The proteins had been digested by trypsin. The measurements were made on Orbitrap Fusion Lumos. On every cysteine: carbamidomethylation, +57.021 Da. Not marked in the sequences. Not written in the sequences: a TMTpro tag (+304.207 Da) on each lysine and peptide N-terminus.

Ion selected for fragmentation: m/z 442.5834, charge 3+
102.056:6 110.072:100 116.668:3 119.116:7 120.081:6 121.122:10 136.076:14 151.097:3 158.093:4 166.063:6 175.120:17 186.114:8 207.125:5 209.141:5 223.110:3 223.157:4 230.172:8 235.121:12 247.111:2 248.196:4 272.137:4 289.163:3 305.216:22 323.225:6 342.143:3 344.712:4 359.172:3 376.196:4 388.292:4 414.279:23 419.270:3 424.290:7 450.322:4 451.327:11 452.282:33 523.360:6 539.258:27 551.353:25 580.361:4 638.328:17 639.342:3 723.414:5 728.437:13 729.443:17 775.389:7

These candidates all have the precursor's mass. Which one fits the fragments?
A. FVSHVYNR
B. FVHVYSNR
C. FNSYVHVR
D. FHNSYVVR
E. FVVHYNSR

B, i.e. FVHVYSNR. Matched ions (b and y): 5 for A, 9 for B, 2 for C, 2 for D and 6 for E.

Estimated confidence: firm, 99%
Labelled peaks:
110.07	immonium H
452.28	b(1)+
539.26	y(4)+
551.35	b(2)+
305.22	intact tag
175.12	y(1)+
638.33	y(5)+
136.08	immonium Y
775.39	y(6)+
424.29	a(1)+
523.36	a(2)+
120.08	immonium F
158.09	y(1)-NH3+
376.20	y(3)+
272.14	y(2)-NH3+
344.71	b(3)++
359.17	y(3)-NH3+
289.16	y(2)+